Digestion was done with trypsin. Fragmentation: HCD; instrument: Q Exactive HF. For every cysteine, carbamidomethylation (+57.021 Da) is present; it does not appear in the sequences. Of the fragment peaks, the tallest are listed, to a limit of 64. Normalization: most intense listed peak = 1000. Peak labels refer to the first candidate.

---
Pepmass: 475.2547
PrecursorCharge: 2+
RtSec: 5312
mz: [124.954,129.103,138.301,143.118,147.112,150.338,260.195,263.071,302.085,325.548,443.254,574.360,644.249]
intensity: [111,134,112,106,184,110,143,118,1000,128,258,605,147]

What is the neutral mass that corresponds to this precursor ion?
The expression (m/z − 1.00728) × 2 evaluates to 948.495 Da.

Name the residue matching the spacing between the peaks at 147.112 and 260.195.
The observed gap, 113.083, agrees with the residue mass of leucine or isoleucine (L/I), 113.084.

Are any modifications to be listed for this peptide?
Yes, the peptide has oxidation on M1.

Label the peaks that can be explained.
129.103 y1-H2O, 147.112 y1, 260.195 y2, 263.071 b2, 443.254 prec-CH4SO(2+), 574.360 y5

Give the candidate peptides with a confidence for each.
1. M[Oxidation]DISNLLK | firm

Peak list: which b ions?
b2.